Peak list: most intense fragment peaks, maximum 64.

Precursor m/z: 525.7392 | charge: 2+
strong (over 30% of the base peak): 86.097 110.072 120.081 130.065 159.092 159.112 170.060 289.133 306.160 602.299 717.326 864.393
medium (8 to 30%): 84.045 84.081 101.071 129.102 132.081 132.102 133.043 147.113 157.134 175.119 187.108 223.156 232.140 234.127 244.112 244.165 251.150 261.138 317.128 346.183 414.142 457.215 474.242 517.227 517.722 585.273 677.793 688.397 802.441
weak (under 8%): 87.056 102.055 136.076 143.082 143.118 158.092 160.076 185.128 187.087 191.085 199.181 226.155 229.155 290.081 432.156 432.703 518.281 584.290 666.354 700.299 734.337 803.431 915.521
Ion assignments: Imm-Q-NH3 84.045 | Imm-N 87.056 | Imm-Q 101.071 | Imm-F 120.081 | y1-NH3+ 158.092 | Imm-W 159.092 | y1+ 175.119 | y2+ 232.140 | a2+ 306.160 | y3+ 346.183 | y7++ 432.703 | y4-NH3+ 457.215 | y4+ 474.242 | precursor-NH3++ 517.227 | y5-NH3+ 585.273 | y5+ 602.299 | y6-NH3+ 700.299 | y6+ 717.326 | y7+ 864.393
First choice: WFDQQNGR, fairly confident
Mods: none | Elemental formula: C46H63N15O14 | Mass error: -3.8 ppm | Matched intensity: 39% | Protein match: Histone H1.10 (H1-10, Q92522) | Taxon: Homo sapiens | Neutral mass: 1049.464 Da

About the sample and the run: The origin of the sample is Homo sapiens. The sample: material: peripheral blood mononuclear cell nuclear extract; treatment: none (nuclear proteome); extract: nuclear extract, FASP digest; method: label-free, SAX fractionation; fraction: SAX pH 11. These are HCD spectra.